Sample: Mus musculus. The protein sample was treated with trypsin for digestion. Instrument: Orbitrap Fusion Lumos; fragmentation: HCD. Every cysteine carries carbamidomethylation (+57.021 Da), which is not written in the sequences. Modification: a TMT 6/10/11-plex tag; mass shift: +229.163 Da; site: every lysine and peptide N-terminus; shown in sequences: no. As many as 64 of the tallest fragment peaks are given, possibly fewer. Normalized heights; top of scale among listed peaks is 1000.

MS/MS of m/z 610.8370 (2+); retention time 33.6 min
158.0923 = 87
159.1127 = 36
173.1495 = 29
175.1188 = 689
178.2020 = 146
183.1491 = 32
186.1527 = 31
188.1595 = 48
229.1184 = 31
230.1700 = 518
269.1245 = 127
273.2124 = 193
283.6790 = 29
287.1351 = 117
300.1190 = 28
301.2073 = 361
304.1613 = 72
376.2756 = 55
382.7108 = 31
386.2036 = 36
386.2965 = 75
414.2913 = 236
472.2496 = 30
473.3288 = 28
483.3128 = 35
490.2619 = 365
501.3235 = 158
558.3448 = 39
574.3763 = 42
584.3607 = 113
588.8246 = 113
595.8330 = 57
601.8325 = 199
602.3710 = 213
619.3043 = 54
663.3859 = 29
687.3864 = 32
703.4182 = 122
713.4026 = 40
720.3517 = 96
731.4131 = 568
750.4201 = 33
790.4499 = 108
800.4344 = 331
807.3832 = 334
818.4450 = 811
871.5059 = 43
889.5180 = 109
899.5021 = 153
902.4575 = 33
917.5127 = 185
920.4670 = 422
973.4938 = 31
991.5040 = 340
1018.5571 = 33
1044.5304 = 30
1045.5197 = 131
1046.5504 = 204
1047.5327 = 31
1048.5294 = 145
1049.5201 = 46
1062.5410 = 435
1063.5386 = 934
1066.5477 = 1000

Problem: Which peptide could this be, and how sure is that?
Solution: ALSTESVER (very strong, 99%)

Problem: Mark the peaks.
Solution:
175.12: y1
304.16: y2
490.26: y4
619.30: y5
720.35: y6
807.38: y7
920.47: y8
301.21: b1
414.29: b2
501.32: b3
602.37: b4
731.41: b5
818.45: b6
917.51: b7
1046.55: b8
158.09: y1-NH3
287.14: y2-NH3
386.20: y3-NH3
472.25: y4-H2O
902.46: y8-H2O
483.31: b3-H2O
584.36: b4-H2O
713.40: b5-H2O
800.43: b6-H2O
899.50: b7-H2O
273.21: a1
386.30: a2
473.33: a3
574.38: a4
703.42: a5
790.45: a6
889.52: a7
1018.56: a8
601.83: parent-H2O^2
229.12: int VE
230.17: tag ion